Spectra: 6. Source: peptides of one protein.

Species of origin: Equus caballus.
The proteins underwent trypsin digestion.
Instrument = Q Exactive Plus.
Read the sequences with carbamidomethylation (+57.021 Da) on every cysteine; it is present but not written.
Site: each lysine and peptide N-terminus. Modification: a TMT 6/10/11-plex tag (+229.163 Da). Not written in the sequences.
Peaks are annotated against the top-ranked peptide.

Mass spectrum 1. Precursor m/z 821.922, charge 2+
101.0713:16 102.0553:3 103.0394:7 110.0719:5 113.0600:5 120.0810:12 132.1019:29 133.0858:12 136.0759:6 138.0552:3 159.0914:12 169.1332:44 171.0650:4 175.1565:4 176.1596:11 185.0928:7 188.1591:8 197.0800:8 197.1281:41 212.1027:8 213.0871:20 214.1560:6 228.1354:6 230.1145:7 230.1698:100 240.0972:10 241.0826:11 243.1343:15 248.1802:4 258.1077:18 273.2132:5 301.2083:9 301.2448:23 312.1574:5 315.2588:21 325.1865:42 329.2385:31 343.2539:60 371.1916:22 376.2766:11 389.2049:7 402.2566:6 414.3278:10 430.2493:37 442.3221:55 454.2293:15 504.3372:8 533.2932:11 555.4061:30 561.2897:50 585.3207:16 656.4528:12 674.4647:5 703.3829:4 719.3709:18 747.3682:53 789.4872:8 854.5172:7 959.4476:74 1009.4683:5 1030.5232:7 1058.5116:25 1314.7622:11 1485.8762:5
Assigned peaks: {"y1": 132.1019, "y3": 389.2049, "y5": 585.3207, "b1": 301.2083, "b2": 430.2493, "b3": 561.2897, "b4": 747.3682, "b6": 959.4476, "b7": 1058.5116, "y2-18": 243.1343, "y3-18": 371.1916, "a1": 273.2132, "a2": 402.2566, "a3": 533.2932, "a4": 719.3709, "a7": 1030.5232, "int(PDV)": 312.1574, "int(PVQ)": 325.1865, "int(PVQE)": 454.2293, "Imm-Q": 101.0713, "Imm-E": 102.0553, "Imm-W": 159.0914, "whole tag": 230.1698}
Peptide matches:
- AEMWPDVPVQEL: 0.99

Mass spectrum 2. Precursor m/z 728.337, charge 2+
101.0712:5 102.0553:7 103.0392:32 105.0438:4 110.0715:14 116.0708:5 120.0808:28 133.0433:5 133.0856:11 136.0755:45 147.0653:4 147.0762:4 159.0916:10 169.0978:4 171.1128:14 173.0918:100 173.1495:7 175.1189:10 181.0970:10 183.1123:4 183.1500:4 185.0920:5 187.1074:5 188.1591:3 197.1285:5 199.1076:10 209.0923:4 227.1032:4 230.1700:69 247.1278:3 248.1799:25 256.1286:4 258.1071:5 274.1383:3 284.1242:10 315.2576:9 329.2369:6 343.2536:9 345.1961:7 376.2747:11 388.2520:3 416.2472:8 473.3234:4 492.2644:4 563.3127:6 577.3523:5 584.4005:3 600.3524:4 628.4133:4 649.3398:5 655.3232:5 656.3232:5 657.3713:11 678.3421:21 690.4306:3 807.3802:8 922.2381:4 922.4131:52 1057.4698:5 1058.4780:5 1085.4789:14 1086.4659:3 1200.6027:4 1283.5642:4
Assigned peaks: {"y2": 173.0918, "y3": 274.1383, "b1": 416.2472, "b2": 563.3127, "b3": 678.3421, "b4": 807.3802, "b5": 922.4131, "b6": 1085.4789, "b8": 1283.5642, "y3-18": 256.1286, "a1": 388.2520, "int(PT-28)": 171.1128, "int(PT-18)": 181.0970, "int(PT)": 199.1076, "Imm-E": 102.0553, "Imm-F": 120.0808, "Imm-Y": 136.0755, "Imm-W": 159.0916, "whole tag": 230.1700}
Peptide matches:
- WFDEDYPTPG: 0.99

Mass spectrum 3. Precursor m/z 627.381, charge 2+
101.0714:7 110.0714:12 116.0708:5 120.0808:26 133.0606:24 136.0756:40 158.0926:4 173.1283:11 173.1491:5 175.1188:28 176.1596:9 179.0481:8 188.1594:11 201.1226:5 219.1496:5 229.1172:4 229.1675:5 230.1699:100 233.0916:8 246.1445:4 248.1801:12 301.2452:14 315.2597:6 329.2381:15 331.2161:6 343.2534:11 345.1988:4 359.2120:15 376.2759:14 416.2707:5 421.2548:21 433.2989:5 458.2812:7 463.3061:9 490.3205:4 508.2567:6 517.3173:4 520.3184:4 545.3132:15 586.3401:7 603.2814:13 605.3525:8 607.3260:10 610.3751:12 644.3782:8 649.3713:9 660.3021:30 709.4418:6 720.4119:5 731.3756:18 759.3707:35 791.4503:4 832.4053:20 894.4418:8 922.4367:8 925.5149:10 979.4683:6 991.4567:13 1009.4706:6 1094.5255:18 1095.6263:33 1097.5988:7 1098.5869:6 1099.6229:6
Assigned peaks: {"y1": 376.2759, "y2": 463.3061, "y3": 610.3751, "y4": 709.4418, "y6": 925.5149, "b1": 329.2381, "b2": 416.2707, "b3": 545.3132, "b4": 644.3782, "b5": 791.4503, "a1": 301.2452, "a3": 517.3173, "Imm-F": 120.0808, "whole tag": 230.1699}
Peptide matches:
- VSEVFSK: 0.99

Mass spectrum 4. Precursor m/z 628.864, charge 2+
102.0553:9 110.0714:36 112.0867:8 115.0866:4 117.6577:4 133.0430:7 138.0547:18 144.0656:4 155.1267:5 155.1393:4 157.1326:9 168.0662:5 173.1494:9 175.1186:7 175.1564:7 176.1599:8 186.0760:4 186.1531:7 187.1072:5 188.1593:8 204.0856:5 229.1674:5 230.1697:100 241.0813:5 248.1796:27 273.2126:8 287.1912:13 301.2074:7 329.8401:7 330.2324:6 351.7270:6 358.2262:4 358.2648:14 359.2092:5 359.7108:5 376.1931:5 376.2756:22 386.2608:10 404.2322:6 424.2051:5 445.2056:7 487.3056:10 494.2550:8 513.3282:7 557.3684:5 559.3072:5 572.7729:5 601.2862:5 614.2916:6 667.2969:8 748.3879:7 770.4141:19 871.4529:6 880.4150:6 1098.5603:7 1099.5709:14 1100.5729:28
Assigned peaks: {"y1": 376.2756, "y2": 513.3282, "y4": 770.4141, "y5": 871.4529, "b1": 287.1912, "b2": 386.2608, "b3": 487.3056, "a2": 358.2648, "Imm-H": 110.0714, "Imm-C(cam)": 133.0430, "whole tag": 230.1697}
Peptide matches:
- GVTPCHK: 0.95

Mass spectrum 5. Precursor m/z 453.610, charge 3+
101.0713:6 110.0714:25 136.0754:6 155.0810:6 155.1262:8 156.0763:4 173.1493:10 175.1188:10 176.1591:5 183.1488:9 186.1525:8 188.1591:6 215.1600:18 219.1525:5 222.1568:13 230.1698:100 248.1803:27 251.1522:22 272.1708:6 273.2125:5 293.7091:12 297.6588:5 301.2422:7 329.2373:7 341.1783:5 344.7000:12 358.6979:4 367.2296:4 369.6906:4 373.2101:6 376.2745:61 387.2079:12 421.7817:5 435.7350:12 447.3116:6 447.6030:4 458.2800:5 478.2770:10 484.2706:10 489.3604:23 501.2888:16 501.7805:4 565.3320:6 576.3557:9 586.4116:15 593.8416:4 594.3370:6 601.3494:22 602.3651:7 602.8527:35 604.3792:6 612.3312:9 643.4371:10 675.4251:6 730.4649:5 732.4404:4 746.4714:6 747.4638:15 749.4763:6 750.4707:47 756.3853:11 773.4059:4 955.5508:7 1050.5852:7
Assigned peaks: {"y1": 376.2745, "y2": 489.3604, "y3": 586.4116, "y3(2+)": 293.7091, "y4": 643.4371, "y5": 730.4649, "b2(2+)": 251.1522, "b4(2+)": 358.6979, "b5": 773.4059, "b5(2+)": 387.2079, "b6(2+)": 435.7350, "y7-18(2+)": 478.2770, "b2-17": 484.2706, "b3-17": 612.3312, "b5-17": 756.3853, "precursor-18(3+)": 447.6030, "Imm-Q": 101.0713, "whole tag": 230.1698}
Peptide matches:
- RDQSGPIK: 0.99

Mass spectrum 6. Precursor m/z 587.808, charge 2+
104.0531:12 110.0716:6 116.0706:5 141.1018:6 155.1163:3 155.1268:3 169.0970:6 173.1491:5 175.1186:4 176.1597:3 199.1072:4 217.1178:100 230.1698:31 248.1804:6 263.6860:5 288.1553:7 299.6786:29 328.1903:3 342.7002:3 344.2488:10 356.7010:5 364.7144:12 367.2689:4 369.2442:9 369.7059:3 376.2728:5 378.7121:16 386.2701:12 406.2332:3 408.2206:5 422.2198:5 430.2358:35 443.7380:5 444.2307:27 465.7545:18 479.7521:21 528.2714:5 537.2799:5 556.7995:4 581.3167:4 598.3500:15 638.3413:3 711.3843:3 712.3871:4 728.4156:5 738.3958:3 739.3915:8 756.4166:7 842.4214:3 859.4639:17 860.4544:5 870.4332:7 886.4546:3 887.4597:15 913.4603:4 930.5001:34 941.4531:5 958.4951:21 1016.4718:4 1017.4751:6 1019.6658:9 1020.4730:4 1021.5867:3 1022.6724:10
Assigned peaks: {"y2": 217.1178, "y3": 288.1553, "b1": 386.2701, "b3": 598.3500, "b4(2+)": 328.1903, "b5": 756.4166, "b5(2+)": 378.7121, "b6": 887.4597, "b6(2+)": 444.2307, "b7": 958.4951, "b7(2+)": 479.7521, "b8(2+)": 528.2714, "y2-18": 199.1072, "b3-17": 581.3167, "b4-17": 638.3413, "b5-17": 739.3915, "b5-18(2+)": 369.7059, "b6-17": 870.4332, "a6": 859.4639, "a7": 930.5001, "int(AP-28)": 141.1018, "int(AP)": 169.0970, "Imm-M": 104.0531, "whole tag": 230.1698}
Peptide matches:
- RPDGTMAPT: 0.99

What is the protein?
Mucin 5AC, oligomeric mucus/gel-forming (A0A9L0SP35).